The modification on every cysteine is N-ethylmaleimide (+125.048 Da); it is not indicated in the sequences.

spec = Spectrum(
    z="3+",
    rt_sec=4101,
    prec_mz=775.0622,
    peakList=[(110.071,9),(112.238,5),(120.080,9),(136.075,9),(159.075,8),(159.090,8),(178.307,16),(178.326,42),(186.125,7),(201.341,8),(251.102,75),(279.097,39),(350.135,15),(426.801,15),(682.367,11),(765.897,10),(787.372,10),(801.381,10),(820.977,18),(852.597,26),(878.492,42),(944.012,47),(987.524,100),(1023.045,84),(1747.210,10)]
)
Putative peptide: DYASMDTEQHGHVPAVIVLIK
How sure: probable, 90%
Modifications: none
Formula: C103H163N27O32S
Error: -1.3 ppm
Observed mass: 2322.165 Da
Cleavage: one end was not made by the enzyme
Residues the ladder does not order: D1-Y2, T7-V13, P14-K21
Fragment matches:
- 987.524: y18^2
- 1023.045: y19^2
- 251.102: a2
- 944.012: y17^2
- 878.492: y16^2
- 279.097: b2
- 852.597: y8
- 820.977: y15^2
- 350.135: b3
- 426.801: y8^2
- 682.367: y19^3
- 110.071: imm. H
- 136.075: imm. Y
- 159.075: AS internal

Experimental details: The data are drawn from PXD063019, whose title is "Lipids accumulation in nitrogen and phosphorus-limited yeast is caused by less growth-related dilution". The study covers Yarrowia lipolytica and Rhodotorula toruloides. The sample: strain: IFO0880; material: cells; method: label-free data-dependent acquisition, Orbitrap Fusion Lumos. Digestion: trypsin. Precursors were fragmented using HCD.